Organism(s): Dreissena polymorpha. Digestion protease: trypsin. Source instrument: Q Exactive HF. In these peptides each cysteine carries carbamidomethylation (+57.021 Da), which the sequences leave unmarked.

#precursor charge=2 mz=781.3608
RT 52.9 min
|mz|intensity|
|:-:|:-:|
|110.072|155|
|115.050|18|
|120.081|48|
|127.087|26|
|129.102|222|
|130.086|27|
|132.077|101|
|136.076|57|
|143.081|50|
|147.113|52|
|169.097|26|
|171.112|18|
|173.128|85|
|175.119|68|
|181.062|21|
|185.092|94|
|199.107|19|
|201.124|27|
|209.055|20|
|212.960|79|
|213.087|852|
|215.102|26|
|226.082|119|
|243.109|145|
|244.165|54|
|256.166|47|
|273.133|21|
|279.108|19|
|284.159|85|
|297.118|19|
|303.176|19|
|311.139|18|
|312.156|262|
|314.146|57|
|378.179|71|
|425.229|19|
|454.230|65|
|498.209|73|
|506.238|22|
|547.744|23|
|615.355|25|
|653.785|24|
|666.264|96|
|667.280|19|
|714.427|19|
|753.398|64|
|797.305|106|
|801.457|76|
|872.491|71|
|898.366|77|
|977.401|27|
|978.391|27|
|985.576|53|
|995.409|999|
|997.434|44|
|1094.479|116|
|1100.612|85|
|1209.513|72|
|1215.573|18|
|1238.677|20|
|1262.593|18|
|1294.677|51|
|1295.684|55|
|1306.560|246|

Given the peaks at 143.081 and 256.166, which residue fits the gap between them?
Measured gap 113.085 versus residue mass 113.084: a match to leucine or isoleucine (L/I).

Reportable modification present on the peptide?
The answer is no.

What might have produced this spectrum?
{"AAIPDVPTMCQCAK": "99%"}

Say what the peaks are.
y8 995.409
int PDV 312.156
y11 1306.560
y1-H2O 129.102
y9 1094.479
y6 797.305
y5 666.264
y7 898.366
y8(2+) 498.209
y10 1209.513
y3 378.179
y1 147.113
b2 143.081
b3 256.166
y8-NH3 978.391
y2-NH3 201.124
y1-NH3 130.086
y8-H2O 977.401
y11(2+) 653.785
y9(2+) 547.744
y4 506.238

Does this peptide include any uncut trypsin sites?
Zero missed sites.

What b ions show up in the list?
b2 and b3.

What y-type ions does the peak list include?
y1, y3, y4, y5, y6, y7, y8, y9, y10 and y11.

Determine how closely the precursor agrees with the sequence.
From the calculated m/z, 781.3622, an error of -1.8 ppm follows.